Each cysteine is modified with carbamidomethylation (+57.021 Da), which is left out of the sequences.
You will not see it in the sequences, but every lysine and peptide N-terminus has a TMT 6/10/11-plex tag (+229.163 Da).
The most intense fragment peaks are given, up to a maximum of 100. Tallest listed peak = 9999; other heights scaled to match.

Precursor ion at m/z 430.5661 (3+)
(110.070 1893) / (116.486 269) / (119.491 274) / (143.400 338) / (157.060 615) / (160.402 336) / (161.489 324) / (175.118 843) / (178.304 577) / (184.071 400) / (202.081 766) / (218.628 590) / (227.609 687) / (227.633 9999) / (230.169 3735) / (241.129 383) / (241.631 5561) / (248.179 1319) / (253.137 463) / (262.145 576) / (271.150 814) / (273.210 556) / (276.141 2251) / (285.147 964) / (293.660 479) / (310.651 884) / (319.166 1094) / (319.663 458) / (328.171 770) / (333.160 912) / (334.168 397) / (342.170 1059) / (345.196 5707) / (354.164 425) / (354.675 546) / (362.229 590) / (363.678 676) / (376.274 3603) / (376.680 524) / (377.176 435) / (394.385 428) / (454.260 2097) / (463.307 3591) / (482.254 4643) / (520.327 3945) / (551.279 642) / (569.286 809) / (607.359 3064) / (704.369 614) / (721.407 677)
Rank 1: DHSNSGSK [high]
Modified residues: only the fixed ones
Elemental formula: C47[13C]8H90N14[15N]2O19
Mass error: -1.0 ppm
Matched intensity: 64%
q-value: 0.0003
Taxon: Mus musculus
Observed mass: 1288.676 Da
Residues the ladder does not order: none
Ion assignments:
- b1+, 345.196
- b2++, 241.631
- b2+, 482.254
- y3+, 520.327
- cleaved tag, 230.169
- y1+, 376.274
- y2+, 463.307
- y4+, 607.359
- b3-H2O++, 276.141
- a2+, 454.260
- imm(H), 110.070
- b4++, 342.170
- b3++, 285.147
- b4-H2O++, 333.160
- b3+, 569.286
- int(SN), 202.081
- y5+, 721.407
- b3-H2O+, 551.279
- y5-NH3+, 704.369
- b5-H2O++, 376.680
- int(SN-H2O), 184.071

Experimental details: The study covers Homo sapiens and Mus musculus. Sample details: method: TMT isobaric labelling, high pH reversed-phase fractionation, nanoLC-MS/MS DDA; fraction: fraction 7. Proteolytic enzyme: trypsin. The method of fragmentation was HCD.